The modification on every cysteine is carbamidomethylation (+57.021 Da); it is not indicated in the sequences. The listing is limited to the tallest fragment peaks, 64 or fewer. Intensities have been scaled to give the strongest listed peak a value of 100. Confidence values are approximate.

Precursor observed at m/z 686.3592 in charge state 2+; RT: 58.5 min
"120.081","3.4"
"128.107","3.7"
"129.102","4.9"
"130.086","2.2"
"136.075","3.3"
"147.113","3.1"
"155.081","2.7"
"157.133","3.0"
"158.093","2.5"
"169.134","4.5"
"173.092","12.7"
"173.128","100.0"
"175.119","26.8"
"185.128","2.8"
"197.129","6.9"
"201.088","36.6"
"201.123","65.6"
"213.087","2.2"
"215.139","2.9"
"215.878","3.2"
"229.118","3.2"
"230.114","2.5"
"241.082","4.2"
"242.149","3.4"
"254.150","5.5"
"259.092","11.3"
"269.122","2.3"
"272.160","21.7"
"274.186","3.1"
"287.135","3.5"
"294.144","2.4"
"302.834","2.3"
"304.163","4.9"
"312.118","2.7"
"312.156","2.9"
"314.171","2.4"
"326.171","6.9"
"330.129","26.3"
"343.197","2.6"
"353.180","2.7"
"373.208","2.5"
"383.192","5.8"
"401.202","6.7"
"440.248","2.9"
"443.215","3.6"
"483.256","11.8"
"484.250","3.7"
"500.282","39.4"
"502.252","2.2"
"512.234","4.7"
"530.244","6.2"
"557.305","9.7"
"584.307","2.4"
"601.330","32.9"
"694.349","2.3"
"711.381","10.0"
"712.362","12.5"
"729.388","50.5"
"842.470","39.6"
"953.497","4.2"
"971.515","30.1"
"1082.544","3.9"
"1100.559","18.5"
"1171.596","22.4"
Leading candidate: SLAEEIQTPVER (very strong, 99%)
Modifications: none
Theoretical neutral mass: 1370.7042 Da
Mass error: -0.2 ppm
Matched intensity: 91%
Protein match: Translation initiation factor IF-2 (infB, B4F2B9)
Location: 8-19
Protein's organism: Proteus mirabilis
Residues the ladder does not order: S1-L2, P9-V10
Peak labels: 173.128 [a(2)+], 201.123 [b(2)+], 729.388 [y(6)+], 842.470 [y(7)+], 500.282 [y(4)+], 201.088 [internal-AE], 601.330 [y(5)+], 971.515 [y(8)+], 175.119 [y(1)+], 330.129 [internal-AEE], 1171.596 [y(10)+], 272.160 [b(3)+], 1100.559 [y(9)+], 173.092 [internal-AE-CO], 712.362 [y(6)-NH3+], 483.256 [y(4)-NH3+], 259.092 [internal-EE], 711.381 [y(6)-H2O+], 197.129 [internal-PV], 326.171 [internal-PVE], 401.202 [b(4)+], 530.244 [b(5)+], 383.192 [b(4)-H2O+], 254.150 [b(3)-H2O+], 304.163 [y(2)+], 512.234 [b(5)-H2O+], 169.134 [internal-PV-CO], 953.497 [y(8)-H2O+], 241.082 [internal-EE-H2O], 1082.544 [y(9)-H2O+], 443.215 [internal-LAEE], 287.135 [y(2)-NH3+], 242.149 [internal-IQ], 229.118 [internal-VE], 157.133 [internal-LA-CO], 440.248 [internal-IQTP], 185.128 [internal-LA], 312.118 [internal-AEE-H2O], 343.197 [internal-IQT], 158.093 [y(1)-NH3+], 373.208 [a(4)+], 230.114 [internal-QT], 314.171 [internal-LAE], 584.307 [y(5)-NH3+], 502.252 [a(5)+]

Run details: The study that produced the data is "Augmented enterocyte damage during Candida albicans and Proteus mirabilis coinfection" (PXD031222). The study covers Candida albicans and Proteus mirabilis HI4320. Conditions of this sample: strain: HI4320; medium: KBM cell culture medium; treatment: none (unconditioned medium); time: 5 h. The proteins had been digested by trypsin. Which instrument? Q Exactive HF.